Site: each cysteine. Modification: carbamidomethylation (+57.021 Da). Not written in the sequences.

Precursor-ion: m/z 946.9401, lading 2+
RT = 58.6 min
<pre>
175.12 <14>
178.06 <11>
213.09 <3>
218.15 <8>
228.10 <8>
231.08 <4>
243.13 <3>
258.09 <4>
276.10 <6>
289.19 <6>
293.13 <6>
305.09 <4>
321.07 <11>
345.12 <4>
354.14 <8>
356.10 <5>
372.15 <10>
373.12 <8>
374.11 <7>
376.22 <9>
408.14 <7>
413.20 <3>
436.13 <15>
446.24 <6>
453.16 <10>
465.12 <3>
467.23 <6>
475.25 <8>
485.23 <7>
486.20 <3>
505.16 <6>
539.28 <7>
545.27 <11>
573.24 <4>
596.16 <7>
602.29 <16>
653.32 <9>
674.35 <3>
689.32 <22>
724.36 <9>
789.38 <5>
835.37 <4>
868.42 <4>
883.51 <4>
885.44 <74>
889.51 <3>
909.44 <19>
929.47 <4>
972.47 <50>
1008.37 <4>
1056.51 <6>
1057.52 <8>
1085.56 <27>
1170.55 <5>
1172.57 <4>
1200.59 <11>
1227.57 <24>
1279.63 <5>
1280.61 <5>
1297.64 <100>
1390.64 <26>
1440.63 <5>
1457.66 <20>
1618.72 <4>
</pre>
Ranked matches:
1) SSASGIYGNFGQANYSAAK (0.99)
Formula: C82H121N23O29 | Error: -2.3 ppm | Bonds covered: 11 of 18 | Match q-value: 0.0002 | Protein's organism: Homo sapiens | Observed mass: 1891.866 Da | Specificity: one end was not made by the enzyme | Stretches of unproven order: S1-I6, G11-Q12, A18-K19
Peak labels:
218.15,y2
228.10,b3-H2O
289.19,y3
372.15,b5-H2O
376.22,y4
485.23,b6-H2O
539.28,y5
653.32,y6
724.36,y7
909.44,y9
1056.51,y10
1170.55,y11
1227.57,y12
1390.64,y13

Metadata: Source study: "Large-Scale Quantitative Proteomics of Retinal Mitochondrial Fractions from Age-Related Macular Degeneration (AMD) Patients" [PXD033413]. Sample source (organism): Homo sapiens. Recorded for this sample: material: retinal pigment epithelium, organelle-enriched fraction; clinical group: early AMD (Minnesota Grading System stage 2). The digestion used trypsin. The experiment used Orbitrap Fusion Lumos as its mass spectrometer.